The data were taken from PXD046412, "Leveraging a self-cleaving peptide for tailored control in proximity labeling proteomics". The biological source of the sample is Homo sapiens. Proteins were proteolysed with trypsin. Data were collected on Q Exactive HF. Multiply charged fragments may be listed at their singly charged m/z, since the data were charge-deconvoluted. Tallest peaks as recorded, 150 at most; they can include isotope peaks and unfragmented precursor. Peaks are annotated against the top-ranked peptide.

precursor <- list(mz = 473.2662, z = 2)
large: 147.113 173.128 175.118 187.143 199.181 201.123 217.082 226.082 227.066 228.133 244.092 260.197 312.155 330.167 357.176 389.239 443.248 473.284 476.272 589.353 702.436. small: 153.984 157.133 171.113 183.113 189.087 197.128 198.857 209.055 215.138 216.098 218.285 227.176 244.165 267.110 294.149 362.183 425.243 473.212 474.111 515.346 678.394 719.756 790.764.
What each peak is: y1+ +K 147.113 | y2+ +L 260.197 | y3+ +E 389.239 | y4+ +S 476.272 | y5+ +I 589.353 | y6+ +L 702.436 | b2+ +DQ 244.092 | b3+ +L 357.176 | b2-H2O+ 226.082 | b2-NH3+ 227.066 | a2+ 216.098 | internal IS-CO 173.128 | internal IS-H2O 183.113 | internal SE-CO 189.087 | internal LI-CO 199.181 | internal IS 201.123 | internal SE 217.082 | internal LI 227.176 | internal ISE-H2O 312.155 | internal ISE 330.167 | internal LISE 443.248
Best hit: DQLISELK, 0.99
Chemical formula: C41H72N10O15; Error: -0.0 ppm; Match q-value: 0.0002; Protein's organism: Homo sapiens; Observed mass: 944.518 Da; Order not fixed by the main ion series: D1-Q2